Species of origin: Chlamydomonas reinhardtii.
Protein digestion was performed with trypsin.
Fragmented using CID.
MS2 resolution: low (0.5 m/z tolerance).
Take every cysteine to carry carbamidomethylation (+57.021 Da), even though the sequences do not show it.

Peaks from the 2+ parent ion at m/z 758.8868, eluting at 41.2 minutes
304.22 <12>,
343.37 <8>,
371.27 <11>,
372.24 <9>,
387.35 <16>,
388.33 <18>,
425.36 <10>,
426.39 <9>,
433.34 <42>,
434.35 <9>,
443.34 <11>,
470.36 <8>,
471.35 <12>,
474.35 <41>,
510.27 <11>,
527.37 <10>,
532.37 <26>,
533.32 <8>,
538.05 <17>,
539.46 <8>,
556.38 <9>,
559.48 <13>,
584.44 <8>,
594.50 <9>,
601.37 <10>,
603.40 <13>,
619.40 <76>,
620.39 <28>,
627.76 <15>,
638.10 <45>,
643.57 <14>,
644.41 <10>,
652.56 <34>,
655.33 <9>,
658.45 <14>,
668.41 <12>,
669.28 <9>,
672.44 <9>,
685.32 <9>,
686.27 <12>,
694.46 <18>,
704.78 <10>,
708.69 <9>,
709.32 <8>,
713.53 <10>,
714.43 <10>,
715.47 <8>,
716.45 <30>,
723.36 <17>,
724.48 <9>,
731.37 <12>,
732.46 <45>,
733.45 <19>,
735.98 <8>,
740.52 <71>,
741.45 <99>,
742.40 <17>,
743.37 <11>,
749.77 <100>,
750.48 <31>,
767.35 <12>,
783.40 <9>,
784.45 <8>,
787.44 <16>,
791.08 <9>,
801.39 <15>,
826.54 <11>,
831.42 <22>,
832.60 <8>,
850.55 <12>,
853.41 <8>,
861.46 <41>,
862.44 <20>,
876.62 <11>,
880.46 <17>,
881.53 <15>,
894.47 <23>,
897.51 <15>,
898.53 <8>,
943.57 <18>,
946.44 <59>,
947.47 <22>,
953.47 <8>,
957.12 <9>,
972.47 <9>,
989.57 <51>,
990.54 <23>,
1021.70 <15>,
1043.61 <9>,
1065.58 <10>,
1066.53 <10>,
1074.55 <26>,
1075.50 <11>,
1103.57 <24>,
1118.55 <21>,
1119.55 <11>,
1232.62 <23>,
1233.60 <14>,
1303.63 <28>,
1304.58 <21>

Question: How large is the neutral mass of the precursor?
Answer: 1515.759 Da, the result of (m/z minus 1.00728) times 2.

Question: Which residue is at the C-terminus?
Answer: R (arginine).

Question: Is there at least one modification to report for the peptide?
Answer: Negative.

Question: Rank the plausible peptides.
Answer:
  EISLKDDLEPAMR (prob. 0.99)

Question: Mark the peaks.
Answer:
b4+ 443.34
y4+ 474.35
y10++ 594.50
y5+ 603.40
y11++ 638.10
b6-H2O+ 668.41
y12++ 694.46
y6+ 716.45
parent-H2O++ 749.77
b7-H2O+ 783.40
b7+ 801.39
y7+ 831.42
y7+ iso1 832.60
b8-NH3+ 897.51
b8-NH3+ iso1 898.53
y8+ 946.44
y8+ iso1 947.47
b9+ 1043.61
y9+ 1074.55
y9+ iso1 1075.50

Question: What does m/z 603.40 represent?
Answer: The annotation at m/z 603.40 is y5+, which stands for the last 5 residues (EPAMR), charge 1+.

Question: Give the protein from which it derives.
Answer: Uncharacterized protein (CHLRE_10g452450v5, A0A2K3DB95), residues 726 to 738.

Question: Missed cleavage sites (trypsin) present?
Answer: No cut occurred after K5, so the count is 1.

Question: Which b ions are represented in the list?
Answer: b4, b7 and b9.